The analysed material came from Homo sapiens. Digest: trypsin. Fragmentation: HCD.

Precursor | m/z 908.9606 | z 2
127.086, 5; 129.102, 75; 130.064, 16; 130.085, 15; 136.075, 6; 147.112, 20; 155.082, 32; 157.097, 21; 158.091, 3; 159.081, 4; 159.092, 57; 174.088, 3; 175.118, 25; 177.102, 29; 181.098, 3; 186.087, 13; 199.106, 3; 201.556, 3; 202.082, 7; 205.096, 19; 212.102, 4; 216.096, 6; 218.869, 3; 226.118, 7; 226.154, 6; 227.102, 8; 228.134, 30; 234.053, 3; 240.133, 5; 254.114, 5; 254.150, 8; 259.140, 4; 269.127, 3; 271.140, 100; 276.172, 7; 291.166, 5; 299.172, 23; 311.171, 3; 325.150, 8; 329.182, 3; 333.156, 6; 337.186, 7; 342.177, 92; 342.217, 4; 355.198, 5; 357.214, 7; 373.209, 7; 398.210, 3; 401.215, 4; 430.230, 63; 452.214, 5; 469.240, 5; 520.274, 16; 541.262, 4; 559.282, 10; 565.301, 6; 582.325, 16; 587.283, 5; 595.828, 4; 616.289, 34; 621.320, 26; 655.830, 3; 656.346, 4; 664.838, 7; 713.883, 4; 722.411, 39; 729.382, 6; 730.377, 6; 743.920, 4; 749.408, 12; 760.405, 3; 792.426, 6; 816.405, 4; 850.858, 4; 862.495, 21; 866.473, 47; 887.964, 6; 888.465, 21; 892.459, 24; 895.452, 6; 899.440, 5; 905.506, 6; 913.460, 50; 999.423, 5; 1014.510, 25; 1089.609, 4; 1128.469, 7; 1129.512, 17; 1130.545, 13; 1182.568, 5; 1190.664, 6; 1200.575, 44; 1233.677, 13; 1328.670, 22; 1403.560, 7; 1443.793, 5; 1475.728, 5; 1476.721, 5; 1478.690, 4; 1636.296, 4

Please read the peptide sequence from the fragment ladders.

Precursor m/z = 908.9606, charge = 2+, neutral mass = 1815.907 Da.

y fragments, read from the C-terminus, starting with one water and one proton (19.018):
y1 147.112: +128.094 = K
y3 373.209: +226.097 = a gap that could be E + P
y4 430.230: +57.021 = G
y6 616.289: +186.059 = a gap that could be A + D, or E + G
y7 729.382: +113.093 = L/I
y8 816.405: +87.023 = S
y9 913.460: +97.055 = P
y10 1014.510: +101.050 = T
y 1200.575: +186.065 = a gap that could be W, or A + D, or E + G
y 1328.670: +128.095 = K
y 1475.728: +147.058 = F
Intact peptide (MH+) less the final y ion: 341.19 = an unresolved gap

b ions, from the N-terminus, starting at a proton (1.007):
b 157.097: +156.090 = a gap that could be R, or G + V
b 271.140: +114.043 = N
b 342.177: +71.037 = A

Together the steps give <156.090>NAFK<186.065>TPSL<186.059>G<226.097>K, with each open stretch written as its mass. Each L may be isoleucine.

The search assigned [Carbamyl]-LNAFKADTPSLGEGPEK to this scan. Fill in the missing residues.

156.090: [Carbamyl]-L, 156.090 by calculation
186.065: AD, 186.064 by calculation
186.059: GE, 186.064 by calculation
226.097: PE, 226.095 by calculation
The whole peptide comes to 1815.900 Da, against 1815.907 measured.

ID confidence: very high, 99%
What each peak is: 127.086: int. GP-CO; 129.102: a1; 130.085: y1-NH3; 147.112: y1; 155.082: int. GP; 157.097: b1; 158.091: int. NA-CO; 181.098: int. TP-H2O; 186.087: int. NA; 199.106: int. TP; 227.102: int. PE; 254.114: b2-NH3; 271.140: b2; 276.172: int. FK; 325.150: b3-NH3; 333.156: int. NAF; 342.177: b3; 355.198: y3-H2O; 373.209: y3; 430.230: y4; 541.262: y5-H2O; 616.289: y6; 621.320: b12-NH3^2+; 655.830: y13-H2O^2+; 664.838: y13^2+; 729.382: y7; 816.405: y8; 895.452: y9-H2O; 913.460: y9; 1014.510: y10; 1182.568: y12-H2O; 1200.575: y12; 1328.670: y13; 1475.728: y14; 1476.721: y14 isotope